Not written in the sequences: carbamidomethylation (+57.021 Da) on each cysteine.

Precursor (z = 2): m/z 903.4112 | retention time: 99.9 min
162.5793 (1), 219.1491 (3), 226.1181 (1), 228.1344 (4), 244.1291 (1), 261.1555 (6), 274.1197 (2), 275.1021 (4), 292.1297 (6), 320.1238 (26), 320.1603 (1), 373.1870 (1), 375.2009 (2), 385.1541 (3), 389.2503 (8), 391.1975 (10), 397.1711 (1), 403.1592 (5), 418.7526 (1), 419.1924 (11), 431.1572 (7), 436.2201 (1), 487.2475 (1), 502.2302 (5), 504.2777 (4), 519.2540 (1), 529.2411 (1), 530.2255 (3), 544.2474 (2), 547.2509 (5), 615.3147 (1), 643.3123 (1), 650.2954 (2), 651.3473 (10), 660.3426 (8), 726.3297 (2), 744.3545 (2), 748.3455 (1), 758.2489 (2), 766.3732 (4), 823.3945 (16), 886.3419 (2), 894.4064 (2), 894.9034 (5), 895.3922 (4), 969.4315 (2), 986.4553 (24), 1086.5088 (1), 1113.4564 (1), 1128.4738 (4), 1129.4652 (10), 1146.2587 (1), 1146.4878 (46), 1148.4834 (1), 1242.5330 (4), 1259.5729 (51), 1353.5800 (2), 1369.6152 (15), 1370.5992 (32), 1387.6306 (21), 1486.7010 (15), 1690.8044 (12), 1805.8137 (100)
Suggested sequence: N[+0.9840]GFVQLCYGDFDKNK
Estimated confidence: 98%
Modifications: deamidation on N1; Calculated monoisotopic mass: 1804.8090 Da; Precursor error: -0.7 ppm; Bonds covered: 11 of 14; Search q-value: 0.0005; Stretches of unproven order: N1-F3, N14-K15
Matched peaks: 261.16: y2, 389.25: y3, 504.28: y4, 651.35: y5, 766.37: y6, 823.39: y7, 986.46: y8, 1146.49: y9, 1259.57: y10, 1387.63: y11, 1486.70: y12, 320.12: b3, 419.19: b4, 547.25: b5, 244.13: y2-NH3, 487.25: y4-NH3, 969.43: y8-NH3, 1128.47: y9-H2O, 1129.47: y9-NH3, 1369.62: y11-H2O, 1370.60: y11-NH3, 529.24: b5-H2O, 530.23: b5-NH3, 643.31: b6-NH3, 292.13: a3, 391.20: a4, 519.25: a5, 894.41: precursor-H2O(2+), 894.90: precursor-NH3(2+), 1805.81: precursor, 228.13: int(VQ), 274.12: int(LC), 375.20: int(FVQ)

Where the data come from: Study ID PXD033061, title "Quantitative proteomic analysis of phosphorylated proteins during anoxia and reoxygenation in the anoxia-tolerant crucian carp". The sample material stems from Carassius carassius. Conditions of this sample: material: brain; extract: phosphopeptides (TiO2 enrichment). Proteins were subjected to digestion with trypsin. The measurements were made on Q Exactive.